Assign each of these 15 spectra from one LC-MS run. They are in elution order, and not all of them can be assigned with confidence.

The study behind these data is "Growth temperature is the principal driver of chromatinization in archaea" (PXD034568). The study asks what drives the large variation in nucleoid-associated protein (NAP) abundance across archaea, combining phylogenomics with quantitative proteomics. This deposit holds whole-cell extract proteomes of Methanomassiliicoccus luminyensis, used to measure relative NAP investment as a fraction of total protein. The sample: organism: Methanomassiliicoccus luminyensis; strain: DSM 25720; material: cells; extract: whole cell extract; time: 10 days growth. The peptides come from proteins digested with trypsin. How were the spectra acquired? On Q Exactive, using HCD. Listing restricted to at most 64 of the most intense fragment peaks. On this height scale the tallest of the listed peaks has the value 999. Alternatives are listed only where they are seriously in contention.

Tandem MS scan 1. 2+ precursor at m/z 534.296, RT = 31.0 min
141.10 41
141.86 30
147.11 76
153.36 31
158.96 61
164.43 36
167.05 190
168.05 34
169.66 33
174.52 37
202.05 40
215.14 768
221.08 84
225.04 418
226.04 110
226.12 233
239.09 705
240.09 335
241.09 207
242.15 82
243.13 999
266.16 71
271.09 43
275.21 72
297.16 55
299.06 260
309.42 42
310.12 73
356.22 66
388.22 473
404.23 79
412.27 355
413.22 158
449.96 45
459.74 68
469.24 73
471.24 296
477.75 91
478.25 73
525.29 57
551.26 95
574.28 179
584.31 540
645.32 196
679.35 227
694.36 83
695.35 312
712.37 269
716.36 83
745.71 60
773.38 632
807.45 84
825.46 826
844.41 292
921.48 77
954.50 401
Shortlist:
1. IELQGDHKK 0.98
Modified residues: none | Calculated monoisotopic mass: 1066.5771 Da | Neutral mass: 1066.577 Da
Matched peaks: 147.11: y1 | 215.14: a2 | 242.15: int. LQ | 243.13: b2 | 266.16: int. HK | 275.21: y2 | 310.12: int. GDH | 356.22: b3 | 404.23: y7-18^2+ | 412.27: y3 | 413.22: y7^2+ | 469.24: y8-17^2+ | 477.75: y8^2+ | 525.29: precursor-18^2+ | 584.31: y5 | 694.36: y6-18 | 695.35: y6-17 | 712.37: y6 | 807.45: y7-18 | 825.46: y7 | 921.48: b8 | 954.50: y8

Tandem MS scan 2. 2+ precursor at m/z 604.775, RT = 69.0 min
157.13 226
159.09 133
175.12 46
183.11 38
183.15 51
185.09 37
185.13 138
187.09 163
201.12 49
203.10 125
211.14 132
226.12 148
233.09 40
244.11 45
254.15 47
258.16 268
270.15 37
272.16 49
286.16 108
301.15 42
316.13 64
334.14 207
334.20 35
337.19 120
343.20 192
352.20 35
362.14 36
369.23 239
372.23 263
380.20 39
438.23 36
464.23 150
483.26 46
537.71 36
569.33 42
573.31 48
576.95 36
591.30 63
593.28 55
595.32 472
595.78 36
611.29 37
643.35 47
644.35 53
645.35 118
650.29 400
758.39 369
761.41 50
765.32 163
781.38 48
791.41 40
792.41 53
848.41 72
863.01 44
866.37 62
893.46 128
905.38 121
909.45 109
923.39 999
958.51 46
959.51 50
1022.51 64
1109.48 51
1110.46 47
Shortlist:
1. VWGTDGEAMSR 0.95
Modified residues: none | Calculated monoisotopic mass: 1207.5292 Da | Neutral mass: 1207.535 Da
Matched peaks: 159.09: imm. W | 175.12: y1 | 258.16: a2 | 286.16: b2 | 464.23: y4 | 650.29: y6 | 765.32: y7 | 866.37: y8 | 905.38: y9-18 | 923.39: y9 | 1109.48: y10

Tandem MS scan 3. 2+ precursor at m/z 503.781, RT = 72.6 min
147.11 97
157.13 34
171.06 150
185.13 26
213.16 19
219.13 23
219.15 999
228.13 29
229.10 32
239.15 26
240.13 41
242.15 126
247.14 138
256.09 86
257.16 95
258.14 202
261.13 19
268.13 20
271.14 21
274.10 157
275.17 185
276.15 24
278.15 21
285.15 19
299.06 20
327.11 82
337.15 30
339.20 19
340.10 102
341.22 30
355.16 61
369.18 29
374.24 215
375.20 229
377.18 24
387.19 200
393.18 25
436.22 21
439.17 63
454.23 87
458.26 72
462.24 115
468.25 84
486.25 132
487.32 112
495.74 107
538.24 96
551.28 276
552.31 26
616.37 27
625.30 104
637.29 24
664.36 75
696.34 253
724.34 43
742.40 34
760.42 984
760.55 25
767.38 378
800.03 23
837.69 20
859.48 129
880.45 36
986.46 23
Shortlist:
1. FVGSELVQK 0.98
Modified residues: none | Calculated monoisotopic mass: 1005.5495 Da | Neutral mass: 1005.547 Da
Matched peaks: 147.11: y1 | 213.16: int. LV | 219.15: a2 | 228.13: int. VQ | 247.14: b2 | 256.09: int. GSE-18 | 257.16: y2-18 | 258.14: y2-17 | 274.10: int. GSE | 275.17: y2 | 341.22: int. LVQ | 374.24: y3 | 387.19: int. GSEL | 487.32: y4 | 616.37: y5 | 742.40: y7-18 | 760.42: y7 | 859.48: y8

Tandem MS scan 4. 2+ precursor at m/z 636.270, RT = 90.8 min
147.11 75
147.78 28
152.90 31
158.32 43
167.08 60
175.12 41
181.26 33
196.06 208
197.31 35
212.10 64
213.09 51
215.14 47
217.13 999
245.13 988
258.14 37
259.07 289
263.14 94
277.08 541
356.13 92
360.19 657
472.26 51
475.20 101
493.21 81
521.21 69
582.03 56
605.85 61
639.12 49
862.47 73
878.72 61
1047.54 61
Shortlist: no confident match
Neutral mass: 1270.525 Da

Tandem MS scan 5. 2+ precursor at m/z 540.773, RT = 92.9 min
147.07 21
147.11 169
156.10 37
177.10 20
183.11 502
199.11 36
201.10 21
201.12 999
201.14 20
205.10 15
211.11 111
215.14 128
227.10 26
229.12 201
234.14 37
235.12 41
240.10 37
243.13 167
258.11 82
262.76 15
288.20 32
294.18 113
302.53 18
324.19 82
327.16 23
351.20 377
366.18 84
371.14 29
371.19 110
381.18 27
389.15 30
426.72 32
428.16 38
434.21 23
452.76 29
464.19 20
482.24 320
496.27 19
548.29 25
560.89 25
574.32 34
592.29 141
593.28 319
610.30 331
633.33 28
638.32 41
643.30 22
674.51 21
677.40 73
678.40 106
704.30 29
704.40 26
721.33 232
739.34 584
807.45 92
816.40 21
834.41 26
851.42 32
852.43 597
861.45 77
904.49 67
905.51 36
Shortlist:
1. EVLEQMGFK 0.99
Modified residues: none | Calculated monoisotopic mass: 1079.5321 Da | Neutral mass: 1079.531 Da
Matched peaks: 147.11: y1 | 177.10: int. GF-28 | 201.12: a2 | 205.10: int. GF | 211.11: b2-18 | 215.14: int. LE-28 | 229.12: b2 | 240.10: int. EQ-18 | 243.13: int. LE | 258.11: int. EQ | 294.18: y2 | 324.19: b3-18 | 351.20: y3 | 371.19: int. LEQ | 389.15: int. EQM | 426.72: y7^2+ | 464.19: int. QMGF | 482.24: y4 | 593.28: y5-17 | 610.30: y5 | 721.33: y6-18 | 739.34: y6 | 834.41: y7-18 | 852.43: y7

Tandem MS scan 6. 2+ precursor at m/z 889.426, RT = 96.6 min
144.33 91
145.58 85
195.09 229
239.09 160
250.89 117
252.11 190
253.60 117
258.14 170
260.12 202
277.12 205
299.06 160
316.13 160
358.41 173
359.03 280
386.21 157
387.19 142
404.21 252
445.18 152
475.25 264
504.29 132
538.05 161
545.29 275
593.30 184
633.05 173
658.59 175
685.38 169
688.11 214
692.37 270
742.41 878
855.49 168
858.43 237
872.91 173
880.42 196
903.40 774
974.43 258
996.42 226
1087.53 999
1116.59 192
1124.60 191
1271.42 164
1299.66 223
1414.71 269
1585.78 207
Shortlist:
1. QGFEEAM(+15.99)NLGPLAQEK 0.90
Modified residues: oxidation on M7 | Calculated monoisotopic mass: 1776.8353 Da | Neutral mass: 1776.837 Da
Matched peaks: 258.14: y2-18 | 316.13: b3-17 | 386.21: y3-18 | 387.19: y3-17 | 404.21: y3 | 475.25: y4 | 685.38: y6 | 742.41: y7 | 855.49: y8 | 880.42: precursor-18^2+ | 1116.59: y10 | 1585.78: y15-64

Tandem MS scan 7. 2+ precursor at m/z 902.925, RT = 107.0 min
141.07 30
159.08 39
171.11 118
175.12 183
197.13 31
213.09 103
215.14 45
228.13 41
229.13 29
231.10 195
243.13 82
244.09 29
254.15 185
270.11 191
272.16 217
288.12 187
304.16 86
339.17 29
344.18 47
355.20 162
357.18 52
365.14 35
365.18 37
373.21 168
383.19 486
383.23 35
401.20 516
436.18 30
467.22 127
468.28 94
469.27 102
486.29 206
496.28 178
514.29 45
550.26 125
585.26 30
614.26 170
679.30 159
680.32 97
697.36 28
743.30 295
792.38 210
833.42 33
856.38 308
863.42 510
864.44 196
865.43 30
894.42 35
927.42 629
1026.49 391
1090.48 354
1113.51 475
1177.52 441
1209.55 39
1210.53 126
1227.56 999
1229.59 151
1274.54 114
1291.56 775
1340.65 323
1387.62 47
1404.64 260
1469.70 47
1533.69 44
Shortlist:
1. LGTEINSYALEM(+15.99)YER 0.99
Modified residues: oxidation on M12 | Calculated monoisotopic mass: 1803.8349 Da | Neutral mass: 1803.835 Da
Matched peaks: 141.07: int. GT-18 | 159.08: int. GT | 171.11: b2 | 175.12: y1 | 213.09: int. TE-18 | 215.14: int. EI-28 | 228.13: int. IN | 231.10: int. TE | 243.13: int. EI | 254.15: b3-18 | 270.11: int. GTE-18 | 272.16: b3 | 288.12: int. GTE | 304.16: y2 | 339.17: int. EIN-18 | 344.18: int. TEI | 357.18: int. EIN | 365.14: int. NSY | 373.21: a4 | 383.19: b4-18 | 401.20: b4 | 436.18: int. NSYA | 467.22: y3 | 486.29: a5 | 496.28: b5-18 | 514.29: b5 | 550.26: y4-64 | 614.26: y4 | 679.30: y5-64 | 743.30: y5 | 792.38: y6-64 | 856.38: y6 | 863.42: y7-64 | 927.42: y7 | 1026.49: y8-64 | 1090.48: y8 | 1113.51: y9-64 | 1177.52: y9 | 1227.56: y10-64 | 1274.54: y10-17 | 1291.56: y10 | 1340.65: y11-64 | 1387.62: y11-17 | 1404.64: y11 | 1533.69: y12

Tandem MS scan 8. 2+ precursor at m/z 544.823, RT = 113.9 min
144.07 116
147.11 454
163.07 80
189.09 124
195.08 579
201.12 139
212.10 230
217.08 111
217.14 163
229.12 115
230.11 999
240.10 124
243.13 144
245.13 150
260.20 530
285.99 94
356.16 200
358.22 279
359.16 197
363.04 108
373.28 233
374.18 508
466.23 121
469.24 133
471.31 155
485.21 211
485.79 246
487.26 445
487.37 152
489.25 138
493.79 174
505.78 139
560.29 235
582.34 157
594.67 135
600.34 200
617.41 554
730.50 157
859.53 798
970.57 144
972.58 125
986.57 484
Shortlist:
1. TQEIMLLLK 0.90
Modified residues: none | Calculated monoisotopic mass: 1087.6311 Da | Neutral mass: 1087.631 Da
Matched peaks: 147.11: y1 | 212.10: b2-18 | 217.14: int. IM-28 | 230.11: b2 | 243.13: int. EI | 245.13: int. IM | 260.20: y2 | 356.16: int. EIM-18 | 358.22: int. IML | 359.16: b3 | 373.28: y3 | 374.18: int. EIM | 485.79: y8-17^2+ | 487.26: int. EIML | 617.41: y5 | 730.50: y6 | 859.53: y7 | 970.57: y8-17

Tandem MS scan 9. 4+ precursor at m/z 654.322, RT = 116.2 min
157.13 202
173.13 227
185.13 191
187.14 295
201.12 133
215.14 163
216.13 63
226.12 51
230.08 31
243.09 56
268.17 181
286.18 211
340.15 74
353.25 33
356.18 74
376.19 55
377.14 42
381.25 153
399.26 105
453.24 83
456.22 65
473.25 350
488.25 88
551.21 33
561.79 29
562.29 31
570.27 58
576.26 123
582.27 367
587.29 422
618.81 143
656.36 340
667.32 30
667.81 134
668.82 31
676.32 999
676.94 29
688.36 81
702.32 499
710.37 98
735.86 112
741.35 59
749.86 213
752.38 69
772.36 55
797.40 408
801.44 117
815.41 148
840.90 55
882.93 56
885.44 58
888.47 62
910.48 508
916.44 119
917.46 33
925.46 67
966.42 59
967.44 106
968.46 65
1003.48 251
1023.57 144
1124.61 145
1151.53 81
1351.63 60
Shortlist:
1. SIVNHHISSFNDFLSTLDNPNSR 0.99
Modified residues: none | Calculated monoisotopic mass: 2613.2572 Da | Neutral mass: 2613.259 Da
Matched peaks: 173.13: a2 | 187.14: int. TL-28 | 201.12: b2 | 215.14: int. TL | 230.08: int. ND | 376.19: y3 | 377.14: int. FND | 456.22: y4-17 | 473.25: y4 | 488.25: b9^2+ | 561.79: b10^2+ | 562.29: b10^2+ M+1 | 570.27: y5-17 | 587.29: y5 | 618.81: b11^2+ | 667.32: b12-18^2+ | 667.81: b12-17^2+ | 676.32: b12^2+ | 688.36: b6 | 702.32: y6 | 741.35: b13-17^2+ | 749.86: b13^2+ | 772.36: y20^3+ | 801.44: b7 | 815.41: y7 | 840.90: b15-18^2+ | 888.47: b8 | 916.44: y8 | 1003.48: y9 | 1351.63: b12

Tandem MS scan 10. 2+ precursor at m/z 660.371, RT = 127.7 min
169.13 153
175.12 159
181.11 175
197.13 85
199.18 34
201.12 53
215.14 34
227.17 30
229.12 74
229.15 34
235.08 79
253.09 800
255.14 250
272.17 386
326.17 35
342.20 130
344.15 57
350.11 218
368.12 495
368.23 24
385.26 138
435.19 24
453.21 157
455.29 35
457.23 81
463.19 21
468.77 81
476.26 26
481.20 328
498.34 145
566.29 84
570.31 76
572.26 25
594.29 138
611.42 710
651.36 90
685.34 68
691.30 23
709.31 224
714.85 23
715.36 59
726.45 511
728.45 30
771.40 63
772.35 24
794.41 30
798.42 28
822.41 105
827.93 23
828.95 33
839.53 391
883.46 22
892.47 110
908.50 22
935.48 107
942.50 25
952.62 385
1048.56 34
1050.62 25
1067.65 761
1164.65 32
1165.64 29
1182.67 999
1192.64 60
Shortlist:
1. HDDLIDLIIPR 0.99
Modified residues: none | Calculated monoisotopic mass: 1318.7245 Da | Neutral mass: 1318.727 Da
Matched peaks: 175.12: y1 | 199.18: int. LI-28 | 201.12: int. DL-28 | 227.17: int. LI | 229.12: int. DL | 235.08: b2-18 | 253.09: b2 | 255.14: y2-17 | 272.17: y2 | 342.20: int. DLI | 344.15: int. DDL | 350.11: b3-18 | 368.12: b3 | 368.23: y3-17 | 385.26: y3 | 453.21: a4 | 455.29: int. LIDL | 457.23: int. DDLI | 463.19: b4-18 | 481.20: b4 | 498.34: y4 | 566.29: a5 | 594.29: b5 | 611.42: y5 | 651.36: precursor-18^2+ | 709.31: b6 | 726.45: y6 | 839.53: y7 | 935.48: b8 | 952.62: y8 | 1048.56: b9 | 1050.62: y9-17 | 1067.65: y9 | 1164.65: y10-18 | 1165.64: y10-17 | 1182.67: y10

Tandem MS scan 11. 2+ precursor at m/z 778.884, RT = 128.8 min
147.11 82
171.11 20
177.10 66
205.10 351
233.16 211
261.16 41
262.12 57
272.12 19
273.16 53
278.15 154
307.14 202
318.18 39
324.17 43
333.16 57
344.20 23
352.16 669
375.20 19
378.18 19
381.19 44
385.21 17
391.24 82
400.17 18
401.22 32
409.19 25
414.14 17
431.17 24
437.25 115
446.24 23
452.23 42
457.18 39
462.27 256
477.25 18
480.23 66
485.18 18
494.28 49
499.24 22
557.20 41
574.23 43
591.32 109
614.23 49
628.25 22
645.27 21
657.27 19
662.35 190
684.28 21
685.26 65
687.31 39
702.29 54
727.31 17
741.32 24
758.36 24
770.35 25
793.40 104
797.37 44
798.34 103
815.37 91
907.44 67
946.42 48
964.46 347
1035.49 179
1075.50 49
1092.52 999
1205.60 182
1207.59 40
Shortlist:
1. FGFIGAGNMAEALMK 0.99
Modified residues: none | Calculated monoisotopic mass: 1555.7527 Da | Neutral mass: 1555.753 Da
Matched peaks: 147.11: y1 | 171.11: int. IG | 177.10: a2 | 205.10: b2 | 233.16: int. FI-28 | 261.16: int. FI | 272.12: int. AEA | 278.15: y2 | 318.18: int. GFI | 324.17: a3 | 352.16: b3 | 375.20: int. GFIG | 385.21: int. AEAL | 391.24: y3 | 462.27: y4 | 591.32: y5 | 662.35: y6 | 793.40: y7 | 907.44: y8 | 964.46: y9 | 1035.49: y10 | 1075.50: y11-17 | 1092.52: y11 | 1205.60: y12

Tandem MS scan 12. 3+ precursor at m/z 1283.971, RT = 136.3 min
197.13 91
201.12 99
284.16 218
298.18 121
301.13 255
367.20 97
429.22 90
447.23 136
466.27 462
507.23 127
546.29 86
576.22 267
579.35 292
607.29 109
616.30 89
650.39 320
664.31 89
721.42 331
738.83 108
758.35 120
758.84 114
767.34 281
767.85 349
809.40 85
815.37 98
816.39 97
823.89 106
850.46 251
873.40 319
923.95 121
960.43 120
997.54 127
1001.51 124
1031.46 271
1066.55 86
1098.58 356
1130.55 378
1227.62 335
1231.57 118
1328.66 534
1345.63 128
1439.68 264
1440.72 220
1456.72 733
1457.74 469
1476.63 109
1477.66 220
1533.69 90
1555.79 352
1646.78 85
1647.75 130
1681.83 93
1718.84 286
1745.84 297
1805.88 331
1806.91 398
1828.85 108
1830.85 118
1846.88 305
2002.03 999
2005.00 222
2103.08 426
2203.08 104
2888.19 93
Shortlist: no reliable match
Neutral mass: 3848.891 Da

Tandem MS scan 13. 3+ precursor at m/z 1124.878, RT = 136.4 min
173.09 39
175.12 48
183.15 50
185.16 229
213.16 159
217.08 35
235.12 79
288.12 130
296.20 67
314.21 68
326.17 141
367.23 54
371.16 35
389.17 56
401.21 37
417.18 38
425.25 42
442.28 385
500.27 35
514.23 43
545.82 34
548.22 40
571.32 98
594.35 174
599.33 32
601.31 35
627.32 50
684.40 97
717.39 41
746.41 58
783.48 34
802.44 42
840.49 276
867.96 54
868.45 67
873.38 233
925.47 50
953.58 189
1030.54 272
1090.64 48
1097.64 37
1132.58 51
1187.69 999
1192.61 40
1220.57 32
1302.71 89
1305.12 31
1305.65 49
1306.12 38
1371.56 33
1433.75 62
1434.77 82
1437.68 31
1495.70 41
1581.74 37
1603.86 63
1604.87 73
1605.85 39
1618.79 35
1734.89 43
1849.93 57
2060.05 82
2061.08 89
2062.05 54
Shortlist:
1. VITADTYDDDGFPIDMGLMDPHLGVIEPGLR 0.99
Modified residues: none | Calculated monoisotopic mass: 3371.6054 Da | Neutral mass: 3371.612 Da
Matched peaks: 173.09: int. TA | 175.12: y1 | 185.16: a2 | 213.16: b2 | 217.08: int. DT | 235.12: int. PH | 288.12: int. TAD | 296.20: b3-18 | 314.21: b3 | 326.17: int. PID | 367.23: b4-18 | 389.17: int. TADT | 401.21: int. ITAD | 417.18: int. IDMG | 425.25: y4-17 | 442.28: y4 | 500.27: b5 | 514.23: int. PIDMG | 545.82: y10^2+ | 571.32: y5 | 594.35: y11^2+ | 601.31: b6 | 627.32: int. PIDMGL | 684.40: y6 | 717.39: y13^2+ | 783.48: y7 | 802.44: y15^2+ | 840.49: y8 | 867.96: y16^2+ | 868.45: y16^2+ M+1 | 925.47: y17^2+ | 953.58: y9 | 1030.54: y19^2+ | 1090.64: y10 | 1132.58: y21^2+ | 1187.69: y11 | 1302.71: y12 | 1305.12: y24^2+ | 1433.75: y13 | 1603.86: y15 | 1604.87: y15 M+1 | 1734.89: y16 | 1849.93: y17 | 2060.05: y19

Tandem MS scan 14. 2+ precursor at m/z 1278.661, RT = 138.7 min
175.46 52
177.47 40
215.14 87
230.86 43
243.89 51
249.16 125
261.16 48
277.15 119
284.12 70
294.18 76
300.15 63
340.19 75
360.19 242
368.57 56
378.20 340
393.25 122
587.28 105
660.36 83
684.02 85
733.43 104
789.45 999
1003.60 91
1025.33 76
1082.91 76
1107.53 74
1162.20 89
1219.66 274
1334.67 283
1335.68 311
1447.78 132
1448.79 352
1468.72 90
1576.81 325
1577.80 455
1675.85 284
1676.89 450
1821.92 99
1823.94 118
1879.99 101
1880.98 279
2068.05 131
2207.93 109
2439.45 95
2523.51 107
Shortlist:
1. LYTLGEGFIEIDSETVGPEIVFK 0.90
Modified residues: none | Calculated monoisotopic mass: 2555.3047 Da | Neutral mass: 2555.307 Da
Matched peaks: 249.16: a2 | 277.15: b2 | 284.12: int. GPE | 294.18: y2 | 300.15: int. LGE | 340.19: int. PEI | 360.19: b3-18 | 378.20: b3 | 393.25: y3 | 789.45: y7 | 1879.99: y17

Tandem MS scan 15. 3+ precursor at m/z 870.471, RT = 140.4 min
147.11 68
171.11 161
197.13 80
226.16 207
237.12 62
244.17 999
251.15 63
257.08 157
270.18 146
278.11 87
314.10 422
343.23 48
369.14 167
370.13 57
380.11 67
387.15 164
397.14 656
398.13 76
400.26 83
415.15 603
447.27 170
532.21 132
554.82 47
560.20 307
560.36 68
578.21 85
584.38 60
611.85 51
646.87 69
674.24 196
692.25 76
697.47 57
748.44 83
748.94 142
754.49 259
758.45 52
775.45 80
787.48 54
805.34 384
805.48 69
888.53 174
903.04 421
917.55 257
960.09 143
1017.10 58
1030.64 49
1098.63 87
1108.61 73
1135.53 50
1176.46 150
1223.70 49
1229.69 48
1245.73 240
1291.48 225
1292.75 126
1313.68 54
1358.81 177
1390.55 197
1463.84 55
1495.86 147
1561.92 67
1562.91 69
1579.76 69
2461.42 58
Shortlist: unassigned
Neutral mass: 2608.391 Da